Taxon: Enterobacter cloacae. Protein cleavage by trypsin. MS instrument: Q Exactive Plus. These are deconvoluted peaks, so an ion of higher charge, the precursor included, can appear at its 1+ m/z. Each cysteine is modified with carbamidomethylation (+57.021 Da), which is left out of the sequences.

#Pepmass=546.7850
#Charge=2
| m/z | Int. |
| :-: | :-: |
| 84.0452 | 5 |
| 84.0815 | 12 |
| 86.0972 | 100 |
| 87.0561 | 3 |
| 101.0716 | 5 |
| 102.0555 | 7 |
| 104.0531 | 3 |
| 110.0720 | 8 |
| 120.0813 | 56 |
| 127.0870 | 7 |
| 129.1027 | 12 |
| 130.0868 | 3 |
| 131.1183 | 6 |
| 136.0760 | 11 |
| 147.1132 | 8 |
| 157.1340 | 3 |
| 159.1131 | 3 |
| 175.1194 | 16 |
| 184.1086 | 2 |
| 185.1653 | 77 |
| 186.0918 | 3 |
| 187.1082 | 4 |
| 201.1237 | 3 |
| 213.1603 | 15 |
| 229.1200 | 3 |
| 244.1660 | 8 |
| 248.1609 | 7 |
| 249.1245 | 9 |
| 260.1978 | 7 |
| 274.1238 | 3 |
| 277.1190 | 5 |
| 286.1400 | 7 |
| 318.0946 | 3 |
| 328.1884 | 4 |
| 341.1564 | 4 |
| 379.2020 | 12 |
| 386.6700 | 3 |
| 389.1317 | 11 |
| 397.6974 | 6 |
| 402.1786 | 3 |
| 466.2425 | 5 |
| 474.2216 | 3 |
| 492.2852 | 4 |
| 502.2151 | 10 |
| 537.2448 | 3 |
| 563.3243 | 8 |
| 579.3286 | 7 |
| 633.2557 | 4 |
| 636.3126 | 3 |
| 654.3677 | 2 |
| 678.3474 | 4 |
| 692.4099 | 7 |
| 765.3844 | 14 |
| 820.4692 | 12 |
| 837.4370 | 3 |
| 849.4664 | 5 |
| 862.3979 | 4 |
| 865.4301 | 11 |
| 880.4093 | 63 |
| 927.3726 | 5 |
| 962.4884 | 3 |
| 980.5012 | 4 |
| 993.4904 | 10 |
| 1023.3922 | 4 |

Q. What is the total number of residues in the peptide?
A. 10 residues long.

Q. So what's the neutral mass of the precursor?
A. From (m/z − 1.00728) × 2 we get 1091.555 Da.

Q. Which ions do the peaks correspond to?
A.
m/z 147.1132: y1 +K
m/z 248.1609: y2 +T
m/z 379.2020: y3 +M
m/z 492.2852: y4 +L
m/z 563.3243: y5 +A
m/z 678.3474: y6 +D
m/z 765.3844: y7 +S
m/z 880.4093: y8 +D
m/z 993.4904: y9 +I
m/z 213.1603: b2 +VI
m/z 328.1884: b3 +D
m/z 129.1027: y1-H2O
m/z 130.0868: y1-NH3
m/z 862.3979: y8-H2O
m/z 185.1653: a2
m/z 201.1237: int. ID-CO
m/z 229.1200: int. ID
m/z 318.0946: int. DSD
m/z 389.1317: int. DSDA
m/z 84.0815: imm. K-NH3
m/z 86.0972: imm. L/I
m/z 104.0531: imm. M

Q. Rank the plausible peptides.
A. VIDSDALMTK
Probability: 99%

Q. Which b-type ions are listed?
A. b2 and b3.

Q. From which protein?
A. Glutathionylspermidine synthase family protein (HWQ14_08580, A0A7H8UDW3), residues 66 to 75 (not unique: other genes encoding it, 1).

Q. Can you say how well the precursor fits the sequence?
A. Compared with the calculated m/z (546.7839), the error amounts to +2.0 ppm.

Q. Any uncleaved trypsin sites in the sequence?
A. Zero.